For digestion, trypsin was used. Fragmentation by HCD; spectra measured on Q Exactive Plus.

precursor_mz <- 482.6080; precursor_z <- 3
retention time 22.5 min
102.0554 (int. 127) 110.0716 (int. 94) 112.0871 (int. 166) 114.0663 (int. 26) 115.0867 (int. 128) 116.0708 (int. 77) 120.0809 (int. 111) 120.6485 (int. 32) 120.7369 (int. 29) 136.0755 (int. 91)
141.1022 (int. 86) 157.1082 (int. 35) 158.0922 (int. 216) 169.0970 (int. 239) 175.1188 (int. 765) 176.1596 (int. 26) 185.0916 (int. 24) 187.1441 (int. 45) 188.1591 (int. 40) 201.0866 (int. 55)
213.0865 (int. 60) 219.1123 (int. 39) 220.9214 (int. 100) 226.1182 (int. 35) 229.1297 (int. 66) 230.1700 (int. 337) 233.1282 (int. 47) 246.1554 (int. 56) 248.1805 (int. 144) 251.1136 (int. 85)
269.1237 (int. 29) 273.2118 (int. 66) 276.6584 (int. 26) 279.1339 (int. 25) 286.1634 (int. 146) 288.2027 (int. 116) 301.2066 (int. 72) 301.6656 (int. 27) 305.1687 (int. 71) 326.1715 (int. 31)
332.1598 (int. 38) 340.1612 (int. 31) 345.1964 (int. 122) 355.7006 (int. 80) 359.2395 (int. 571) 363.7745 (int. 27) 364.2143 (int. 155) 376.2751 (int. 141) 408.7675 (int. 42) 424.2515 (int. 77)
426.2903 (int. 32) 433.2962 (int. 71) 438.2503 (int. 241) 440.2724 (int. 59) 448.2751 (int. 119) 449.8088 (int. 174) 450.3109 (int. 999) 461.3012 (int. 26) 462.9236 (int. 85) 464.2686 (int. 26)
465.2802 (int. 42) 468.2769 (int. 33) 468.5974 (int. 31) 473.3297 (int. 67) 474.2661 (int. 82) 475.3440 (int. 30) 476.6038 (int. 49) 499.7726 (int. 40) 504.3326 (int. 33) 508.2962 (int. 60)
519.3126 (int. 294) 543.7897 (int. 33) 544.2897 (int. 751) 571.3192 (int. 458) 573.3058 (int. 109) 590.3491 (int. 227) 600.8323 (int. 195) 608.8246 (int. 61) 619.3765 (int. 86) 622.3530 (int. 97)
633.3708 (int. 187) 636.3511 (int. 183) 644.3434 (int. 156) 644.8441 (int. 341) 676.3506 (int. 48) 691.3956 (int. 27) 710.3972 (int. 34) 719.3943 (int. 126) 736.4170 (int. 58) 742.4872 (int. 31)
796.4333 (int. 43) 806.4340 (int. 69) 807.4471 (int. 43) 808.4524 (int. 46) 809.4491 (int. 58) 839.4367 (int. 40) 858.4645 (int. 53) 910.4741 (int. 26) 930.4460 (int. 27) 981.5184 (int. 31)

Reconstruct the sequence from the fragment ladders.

The precursor m/z of 482.6080 at charge 3+ translates to a neutral mass of 1444.802 Da.

The y series is read from the C-terminus and starts from water plus a proton (19.018):
y1 175.1188: +156.1010 = R
y2 246.1554: +71.0366 = A
y3 359.2395: +113.0841 = L/I
y4 474.2661: +115.0266 = D
y5 571.3192: +97.0531 = P
Spacing between the final y ion and MH+: 874.49 = residues left unassigned

For the b series, read from the N-terminus and start from a proton (1.007):
b1 301.2066: +300.1993 = A with the terminal +229.16
b2 448.2751: +147.0685 = F
b3 519.3126: +71.0375 = A
b4 590.3491: +71.0365 = A
b5 719.3943: +129.0452 = E

From b 719.3943, y 571.3192 and the neutral mass: 156.10 = R

Match = [TMT6plex]-AFAAERPDLAR, mass (calc.) = 1444.799 Da. Caveat: nothing in these steps tells L from I.

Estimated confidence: 99%
Fragment annotation:
ion	m/z
y1	175.12
y2	246.16
y3	359.24
y4	474.27
y5	571.32
y5^2	286.16
y6^2	364.21
y9^2	499.77
y10^2	573.31
b1	301.21
b2	448.28
b3	519.31
b4	590.35
b5	719.39
b6^2	438.25
b8^2	544.29
b9^2	600.83
b10^2	636.35
y1-H2O	157.11
y1-NH3	158.09
y2-NH3	229.13
y6-NH3	710.40
y6-NH3^2	355.70
y7-NH3	839.44
y8-NH3	910.47
y9-NH3	981.52
b6-NH3	858.46
a1	273.21
a5	691.40
parent-H2O^3	476.60
internal-PD-CO	185.09
internal-AE	201.09
internal-PD	213.09
internal-FA	219.11
internal-PDL	326.17
imm(E)	102.06
imm(R-NH3)	112.09
imm(F)	120.08
tag ion	230.17